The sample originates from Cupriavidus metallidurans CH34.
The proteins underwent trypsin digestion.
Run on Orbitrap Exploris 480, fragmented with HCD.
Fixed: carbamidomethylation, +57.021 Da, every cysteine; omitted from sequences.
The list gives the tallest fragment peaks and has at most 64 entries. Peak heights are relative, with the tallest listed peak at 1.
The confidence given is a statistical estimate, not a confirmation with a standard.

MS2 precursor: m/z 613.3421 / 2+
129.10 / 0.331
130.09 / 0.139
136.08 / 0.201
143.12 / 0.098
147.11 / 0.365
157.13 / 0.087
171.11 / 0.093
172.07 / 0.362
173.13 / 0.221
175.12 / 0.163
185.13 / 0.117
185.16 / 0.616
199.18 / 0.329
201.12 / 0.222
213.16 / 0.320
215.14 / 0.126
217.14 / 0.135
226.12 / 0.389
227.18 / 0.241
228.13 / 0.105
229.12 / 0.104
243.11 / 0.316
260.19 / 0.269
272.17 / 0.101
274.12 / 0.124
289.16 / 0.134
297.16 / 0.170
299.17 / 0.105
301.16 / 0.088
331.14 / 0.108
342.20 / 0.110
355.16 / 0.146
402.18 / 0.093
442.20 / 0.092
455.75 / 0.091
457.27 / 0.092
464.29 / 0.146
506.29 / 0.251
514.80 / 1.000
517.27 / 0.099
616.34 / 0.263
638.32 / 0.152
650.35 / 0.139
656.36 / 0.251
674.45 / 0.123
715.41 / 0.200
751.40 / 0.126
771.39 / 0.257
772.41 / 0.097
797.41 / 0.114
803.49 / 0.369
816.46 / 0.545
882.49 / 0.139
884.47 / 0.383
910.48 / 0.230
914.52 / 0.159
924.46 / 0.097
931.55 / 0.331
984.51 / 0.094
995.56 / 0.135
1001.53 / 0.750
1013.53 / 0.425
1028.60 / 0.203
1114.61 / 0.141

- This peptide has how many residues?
  11 residues.

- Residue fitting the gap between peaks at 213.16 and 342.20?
  Gap: 129.04 | Match: glutamate (E) | Residue mass: 129.04

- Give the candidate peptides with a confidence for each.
  * LVELDAAQ[Deamidated]LPR - highly likely

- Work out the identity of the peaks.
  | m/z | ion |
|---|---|
| 175.12 | y1 |
| 272.17 | y2 |
| 656.36 | y6 |
| 771.39 | y7 |
| 884.47 | y8 |
| 1013.53 | y9 |
| 213.16 | b2 |
| 342.20 | b3 |
| 185.16 | a2 |